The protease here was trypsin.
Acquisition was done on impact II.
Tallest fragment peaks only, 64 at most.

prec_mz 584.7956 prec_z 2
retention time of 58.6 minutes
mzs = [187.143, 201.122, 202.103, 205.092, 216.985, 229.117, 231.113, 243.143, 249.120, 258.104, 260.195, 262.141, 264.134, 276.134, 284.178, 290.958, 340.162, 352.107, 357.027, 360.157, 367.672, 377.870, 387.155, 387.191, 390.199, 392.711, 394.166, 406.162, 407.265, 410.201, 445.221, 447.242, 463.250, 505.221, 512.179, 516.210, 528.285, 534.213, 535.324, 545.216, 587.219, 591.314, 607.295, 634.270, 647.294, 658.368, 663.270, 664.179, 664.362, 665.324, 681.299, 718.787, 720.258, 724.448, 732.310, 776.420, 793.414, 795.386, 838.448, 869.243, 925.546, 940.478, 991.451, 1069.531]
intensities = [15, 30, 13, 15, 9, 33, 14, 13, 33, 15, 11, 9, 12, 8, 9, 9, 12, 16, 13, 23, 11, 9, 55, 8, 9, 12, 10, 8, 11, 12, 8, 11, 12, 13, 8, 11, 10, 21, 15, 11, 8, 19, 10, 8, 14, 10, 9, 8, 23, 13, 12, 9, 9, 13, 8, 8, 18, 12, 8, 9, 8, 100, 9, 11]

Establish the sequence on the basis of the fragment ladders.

For the precursor at m/z 584.7956 in charge state 2+, the neutral mass is 1167.577 Da.

y series read C-terminus first; origin at water plus a proton (19.018):
y2 260.195: +241.177 = a gap that may be K + L/I (this step gives no order)
y3 407.265: +147.070 = F
y4 535.324: +128.059 = Q
y5 664.362: +129.038 = E
y6 793.414: +129.052 = E
y7 940.478: +147.064 = F
y8 1069.531: +129.053 = E
From the final y ion to the full peptide (MH+): 99.05 = V

Starting from a proton (1.007), the b series reads from the N-terminus:
b2 229.117: +228.110 = a gap that may be D + L/I, or E + V, or M + P (this step gives no order)
b4 505.221: +276.104 = a gap that may be E + F (this step gives no order)
b5 634.270: +129.049 = E

Putting the steps together: VEFEEQF(241.177 Da). This is not a full sequence.

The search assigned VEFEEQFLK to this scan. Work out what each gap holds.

241.177 = LK (calculated 241.179)
Whole peptide: calculated 1167.581 Da, measured 1167.577.

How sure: almost certain, 99%
Annotation:
201.122: a2
229.117: b2
260.195: y2
406.162: internal-EFE
407.265: y3
505.221: b4
535.324: y4
634.270: b5
664.362: y5
793.414: y6
940.478: y7
1069.531: y8